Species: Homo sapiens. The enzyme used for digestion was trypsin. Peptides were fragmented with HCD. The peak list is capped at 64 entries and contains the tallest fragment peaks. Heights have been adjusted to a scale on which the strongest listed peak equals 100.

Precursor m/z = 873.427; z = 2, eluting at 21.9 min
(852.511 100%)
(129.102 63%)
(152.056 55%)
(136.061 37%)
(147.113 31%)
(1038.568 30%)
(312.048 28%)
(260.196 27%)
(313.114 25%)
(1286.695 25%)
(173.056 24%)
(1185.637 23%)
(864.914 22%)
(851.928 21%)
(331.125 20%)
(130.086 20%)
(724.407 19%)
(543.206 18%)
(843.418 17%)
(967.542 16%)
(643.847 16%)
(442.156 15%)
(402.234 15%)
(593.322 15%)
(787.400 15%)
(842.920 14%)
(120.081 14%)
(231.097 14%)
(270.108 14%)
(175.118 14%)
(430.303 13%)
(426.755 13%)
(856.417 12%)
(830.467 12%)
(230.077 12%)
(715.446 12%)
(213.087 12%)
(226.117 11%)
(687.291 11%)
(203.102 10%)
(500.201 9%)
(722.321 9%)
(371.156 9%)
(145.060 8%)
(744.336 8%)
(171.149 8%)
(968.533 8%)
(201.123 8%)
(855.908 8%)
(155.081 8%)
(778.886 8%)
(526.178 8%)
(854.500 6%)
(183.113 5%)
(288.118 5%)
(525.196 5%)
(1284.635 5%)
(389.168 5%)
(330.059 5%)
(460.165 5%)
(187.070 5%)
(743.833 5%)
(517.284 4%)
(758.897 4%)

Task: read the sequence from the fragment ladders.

The precursor m/z of 873.427 at charge 2+ translates to a neutral mass of 1744.839 Da.

y ions, from the C-terminus, starting at water plus a proton (19.018):
y1 147.113: +128.095 = K
y2 260.196: +113.083 = L/I
y4 430.303: +170.107 = a gap (could be A + V, or G + L/I, in either order)
y6 715.446: +285.143 = a gap (could be E + R, or V + W, in either order)
y7 852.511: +137.065 = H
y8 967.542: +115.031 = D
y9 1038.568: +71.026 = A
y10 1185.637: +147.069 = F
y11 1286.695: +101.058 = T
From the end of the y ladder to the whole peptide (MH+): 459.15 = residues left unassigned

b ions, from the N-terminus, starting at a proton (1.007):
b 173.056: +172.049 = a gap (could be D + G, in either order)
b 230.077: +57.021 = G
b 331.125: +101.048 = T
b 460.165: +129.040 = E

Partial sequence: [gap 172.049]GTETFADH[gap 285.143][gap 170.107]LK. L stands for leucine or isoleucine, which have the same mass.

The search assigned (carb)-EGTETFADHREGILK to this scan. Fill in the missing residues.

172.049 Da is (carb)-E, whose residues add up to 172.048.
285.143 Da is RE, whose residues add up to 285.144.
170.107 Da is GI, whose residues add up to 170.106.
The peptide's calculated mass is 1744.838 Da.

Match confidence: 99%
Peaks accounted for: y(7) (852.511) | y(1)-H2O (129.102) | y(1) (147.113) | y(9) (1038.568) | y(2) (260.196) | b(3)-H2O (313.114) | y(11) (1286.695) | b(1) (173.056) | y(10) (1185.637) | p-NH3++ (864.914) | b(3) (331.125) | y(1)-NH3 (130.086) | b(5)-H2O (543.206) | y(8) (967.542) | y(11)++ (643.847) | b(4)-H2O (442.156) | y(10)++ (593.322) | y(14)++ (787.400) | immonium F (120.081) | internal-TE (231.097) | internal-GTE-H2O (270.108) | y(4) (430.303) | y(7)++ (426.755) | b(2) (230.077) | y(6) (715.446) | internal-TE-H2O (213.087) | b(12)++ (687.291) | internal-TE-CO (203.102) | a(1) (145.060) | b(13)++ M+1 (744.336) | y(14)-NH3++ (778.886) | internal-GTE (288.118) | internal-GTET (389.168) | b(4) (460.165) | internal-AD (187.070) | b(13)++ (743.833) | y(13)++ (758.897)